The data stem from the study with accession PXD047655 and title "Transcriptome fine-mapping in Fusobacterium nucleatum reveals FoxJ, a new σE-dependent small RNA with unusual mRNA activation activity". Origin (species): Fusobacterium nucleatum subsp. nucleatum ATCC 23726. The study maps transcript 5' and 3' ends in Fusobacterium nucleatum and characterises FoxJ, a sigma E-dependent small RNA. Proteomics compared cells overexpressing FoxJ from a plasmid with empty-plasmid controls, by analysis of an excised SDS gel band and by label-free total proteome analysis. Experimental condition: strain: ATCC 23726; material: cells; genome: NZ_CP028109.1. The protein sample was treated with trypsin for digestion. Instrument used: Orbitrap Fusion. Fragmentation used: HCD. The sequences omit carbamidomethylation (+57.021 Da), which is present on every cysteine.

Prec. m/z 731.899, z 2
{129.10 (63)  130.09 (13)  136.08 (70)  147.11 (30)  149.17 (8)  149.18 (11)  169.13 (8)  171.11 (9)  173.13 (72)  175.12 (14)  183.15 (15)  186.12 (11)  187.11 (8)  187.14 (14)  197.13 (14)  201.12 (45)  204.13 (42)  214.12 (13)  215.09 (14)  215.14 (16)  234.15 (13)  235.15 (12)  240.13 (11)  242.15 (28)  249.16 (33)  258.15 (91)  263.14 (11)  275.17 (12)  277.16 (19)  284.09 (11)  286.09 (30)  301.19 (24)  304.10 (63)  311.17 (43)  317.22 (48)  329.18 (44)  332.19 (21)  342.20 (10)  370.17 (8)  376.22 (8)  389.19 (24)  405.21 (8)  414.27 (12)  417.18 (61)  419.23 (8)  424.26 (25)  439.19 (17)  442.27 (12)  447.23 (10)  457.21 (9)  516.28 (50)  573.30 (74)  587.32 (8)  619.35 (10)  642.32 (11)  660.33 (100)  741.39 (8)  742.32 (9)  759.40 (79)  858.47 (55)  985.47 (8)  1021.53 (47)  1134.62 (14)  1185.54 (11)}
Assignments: 147.11 (y1 +K), 204.13 (y2 +G), 275.17 (y3 +A), 332.19 (y4 +G), 419.23 (y5 +S), 516.28 (y6 +P), 573.30 (y7 +G), 660.33 (y8 +S), 759.40 (y9 +V), 858.47 (y10 +V), 1021.53 (y11 +Y), 1134.62 (y12 +L), 201.12 (b2 +SL), 258.15 (b3 +G), 329.18 (b4 +A), 442.27 (b5 +L), 129.10 (y1-H2O), 130.09 (y1-NH3), 186.12 (y2-H2O), 187.11 (y2-NH3), 642.32 (y8-H2O), 741.39 (y9-H2O), 240.13 (b3-H2O), 311.17 (b4-H2O), 424.26 (b5-H2O), 587.32 (b6-H2O), 173.13 (a2), 301.19 (a4), 414.27 (a5), 171.11 (int(LG)), 235.15 (int(YV-CO)), 242.15 (int(LGA)), 249.16 (int(LY-CO)), 263.14 (int(YV)), 277.16 (int(LY)), 370.17 (int(PSGAG)), 376.22 (int(LYV)), 405.21 (int(GALY)), 136.08 (imm(Y))
Peptide call: SLGALYVVSGPSGAGK
Posterior probability: 99%
Elemental formula: C65H107N17O21
Calculated monoisotopic mass: 1461.7827 Da
Explained intensity: 73%
Backbone bonds with an ion: 14 of 15
Protein's organism: Fusobacterium nucleatum
Neutral mass: 1461.783 Da
Order not fixed by the main ion series: S1-L2